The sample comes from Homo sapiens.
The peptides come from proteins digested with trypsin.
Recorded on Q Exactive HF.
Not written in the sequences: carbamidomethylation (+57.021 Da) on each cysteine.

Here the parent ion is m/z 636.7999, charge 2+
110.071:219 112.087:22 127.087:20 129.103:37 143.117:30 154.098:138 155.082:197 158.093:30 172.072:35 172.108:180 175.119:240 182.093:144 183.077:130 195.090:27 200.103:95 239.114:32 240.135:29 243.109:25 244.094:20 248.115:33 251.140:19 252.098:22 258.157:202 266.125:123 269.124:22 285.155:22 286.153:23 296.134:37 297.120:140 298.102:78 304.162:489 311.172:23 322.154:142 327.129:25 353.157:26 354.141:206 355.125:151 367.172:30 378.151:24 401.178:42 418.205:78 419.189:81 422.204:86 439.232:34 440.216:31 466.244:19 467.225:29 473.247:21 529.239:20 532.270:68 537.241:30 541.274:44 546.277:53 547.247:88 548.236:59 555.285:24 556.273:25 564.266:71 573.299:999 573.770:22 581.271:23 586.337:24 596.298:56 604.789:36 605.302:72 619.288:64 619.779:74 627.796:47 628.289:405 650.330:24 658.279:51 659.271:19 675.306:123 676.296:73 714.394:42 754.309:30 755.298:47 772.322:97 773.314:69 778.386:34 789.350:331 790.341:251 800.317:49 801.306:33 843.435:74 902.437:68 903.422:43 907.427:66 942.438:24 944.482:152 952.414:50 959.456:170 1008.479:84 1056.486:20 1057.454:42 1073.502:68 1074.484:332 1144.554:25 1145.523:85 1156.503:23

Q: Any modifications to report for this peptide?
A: No, none.

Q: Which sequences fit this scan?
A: QANGLNQENER
How sure: 0.99

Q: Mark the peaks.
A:
* 112.087 = immonium R-17
* 158.093 = y1-17
* 172.072 = int(NG)
* 172.108 = a2
* 175.119 = y1
* 182.093 = b2-18
* 183.077 = b2-17
* 200.103 = b2
* 243.109 = int(NQ)
* 244.094 = int(EN)
* 285.155 = int(NGL)
* 286.153 = a3
* 296.134 = b3-18
* 297.120 = b3-17
* 304.162 = y2
* 353.157 = b4-18
* 354.141 = b4-17
* 401.178 = y3-17
* 418.205 = y3
* 466.244 = b5-18
* 467.225 = b5-17
* 529.239 = y4-18
* 547.247 = y4
* 581.271 = b6-17
* 627.796 = parent-18^2+
* 628.289 = parent-17^2+
* 658.279 = y5-17
* 675.306 = y5
* 772.322 = y6-17
* 789.350 = y6
* 902.437 = y7
* 942.438 = y8-17
* 952.414 = b9-17
* 959.456 = y8
* 1073.502 = y9

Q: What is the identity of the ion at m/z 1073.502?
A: Identity of m/z 1073.502: y9 - the last 9 residues (NGLNQENER), charge 1+.

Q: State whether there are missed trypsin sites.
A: There are none.

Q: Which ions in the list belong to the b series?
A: b2.